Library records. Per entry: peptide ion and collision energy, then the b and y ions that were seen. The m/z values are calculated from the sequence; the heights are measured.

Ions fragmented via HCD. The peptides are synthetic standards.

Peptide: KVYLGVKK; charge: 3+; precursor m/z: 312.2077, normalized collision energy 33
147.113 47 y1
228.171 24 b2
275.208 99 y2
391.234 52 b3
431.298 100 y4
544.382 68 y5

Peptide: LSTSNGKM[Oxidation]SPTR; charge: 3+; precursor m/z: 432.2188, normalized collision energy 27
175.119 4 y1
201.123 12 b2
373.219 7 y3
453.727 8 y8++
460.251 8 y4
497.243 19 y9++
547.767 55 y10++
591.283 100 y11++
607.287 11 y5
792.403 5 y7

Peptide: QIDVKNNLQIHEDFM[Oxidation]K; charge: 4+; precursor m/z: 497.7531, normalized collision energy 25
147.113 3 y1
242.150 5 b2
392.862 2 y9+++
411.676 7 y6++
441.217 6 y3
468.218 11 y7++
511.589 35 y12+++
532.247 17 y8++
544.612 54 y13+++
582.954 100 y14+++
588.790 12 y9++
614.633 3 b15+++
620.649 12 y15+++
645.811 8 y10++
685.286 9 y5
702.832 22 y11++
766.880 6 y12++
822.345 7 y6
935.429 2 y7